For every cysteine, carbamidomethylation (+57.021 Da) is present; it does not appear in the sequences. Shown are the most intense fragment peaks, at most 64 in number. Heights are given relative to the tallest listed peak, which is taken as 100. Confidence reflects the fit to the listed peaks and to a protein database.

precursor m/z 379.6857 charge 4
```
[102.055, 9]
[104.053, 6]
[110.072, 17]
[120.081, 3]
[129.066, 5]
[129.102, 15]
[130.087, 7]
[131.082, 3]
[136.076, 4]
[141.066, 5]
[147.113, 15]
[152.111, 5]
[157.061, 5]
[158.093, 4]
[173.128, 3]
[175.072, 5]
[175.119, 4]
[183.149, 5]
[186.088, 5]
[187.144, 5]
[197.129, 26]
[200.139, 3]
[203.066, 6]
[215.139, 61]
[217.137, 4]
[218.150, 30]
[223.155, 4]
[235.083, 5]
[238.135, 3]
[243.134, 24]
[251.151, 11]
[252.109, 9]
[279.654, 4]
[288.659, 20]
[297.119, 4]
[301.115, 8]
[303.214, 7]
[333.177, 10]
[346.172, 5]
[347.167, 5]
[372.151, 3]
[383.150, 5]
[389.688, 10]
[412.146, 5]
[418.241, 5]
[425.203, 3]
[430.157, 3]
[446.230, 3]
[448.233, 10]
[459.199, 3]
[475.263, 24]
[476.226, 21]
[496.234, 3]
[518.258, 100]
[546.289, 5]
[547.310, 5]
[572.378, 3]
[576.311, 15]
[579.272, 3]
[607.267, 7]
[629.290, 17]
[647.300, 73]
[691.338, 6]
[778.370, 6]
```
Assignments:
mz,ion
147.113,y(1)
303.214,y(2)
152.111,y(2)²⁺
418.241,y(3)
475.263,y(4)
238.135,y(4)²⁺
576.311,y(5)
288.659,y(5)²⁺
691.338,y(6)
346.172,y(6)²⁺
778.370,y(7)
389.688,y(7)²⁺
446.230,y(8)²⁺
425.203,y(11)³⁺
243.134,b(2)
607.267,b(11)²⁺
129.102,y(1)-H2O
130.087,y(1)-NH3
279.654,y(5)-H2O²⁺
476.226,b(4)-H2O
102.055,a(1)
215.139,a(2)
383.150,internal NHM
496.234,internal LNHM
104.053,imm. M
110.072,imm. H
Best candidate: ELNHMLSDTGN[+0.9840]RK [confident, 99%]
PTMs: deamidation on N11
Molecular formula: C61H102N20O23S
Precursor error: -0.7 ppm
Intensity explained: 43%
Cleavages seen: 9 of 12
From protein: Protein S100-A16 (S100A16, Q96FQ6)
Protein's organism: Homo sapiens
Observed mass: 1514.714 Da

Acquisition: Source organism: Homo sapiens. Recorded for this sample: material: saliva; clinical group: healthy; fraction: 8. Protein cleavage by trypsin. How were the ions fragmented? By HCD.